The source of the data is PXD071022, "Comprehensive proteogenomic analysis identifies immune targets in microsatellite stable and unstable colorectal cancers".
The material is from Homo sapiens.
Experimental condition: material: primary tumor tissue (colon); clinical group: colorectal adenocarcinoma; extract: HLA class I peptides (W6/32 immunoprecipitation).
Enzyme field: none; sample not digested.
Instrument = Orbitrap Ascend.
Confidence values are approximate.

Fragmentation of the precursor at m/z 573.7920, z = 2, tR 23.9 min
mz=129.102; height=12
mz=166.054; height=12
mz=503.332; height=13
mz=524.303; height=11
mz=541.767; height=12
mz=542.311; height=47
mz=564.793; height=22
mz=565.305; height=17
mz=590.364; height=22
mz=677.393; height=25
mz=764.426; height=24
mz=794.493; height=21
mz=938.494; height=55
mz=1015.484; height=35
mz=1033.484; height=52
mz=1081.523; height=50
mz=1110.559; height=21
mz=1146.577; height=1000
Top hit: [Gln->pyro-Glu]-QPSSSSSKRSL
P(correct): 0.90
Modified residues: cyclisation to pyroglutamate on the N-terminus
Theoretical neutral mass: 1145.5677 Da
Matched intensity: 82%
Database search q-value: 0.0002
Source protein: Cdc42 effector protein 4 (CDC42EP4, Q9H3Q1)
Position in protein: 68-78
Protein's organism: Homo sapiens
Observed mass: 1145.569 Da
Labelled peaks:
mz=129.102; height=12; id=n/a
mz=166.054; height=12; id=n/a
mz=503.332; height=13; id=y4
mz=524.303; height=11; id=n/a
mz=541.767; height=12; id=n/a
mz=542.311; height=47; id=n/a
mz=564.793; height=22; id=precursor-H2O++
mz=565.305; height=17; id=n/a
mz=590.364; height=22; id=y5
mz=677.393; height=25; id=y6
mz=764.426; height=24; id=y7
mz=794.493; height=21; id=n/a
mz=938.494; height=55; id=y9
mz=1015.484; height=35; id=b10
mz=1033.484; height=52; id=n/a
mz=1081.523; height=50; id=n/a
mz=1110.559; height=21; id=n/a
mz=1146.577; height=1000; id=precursor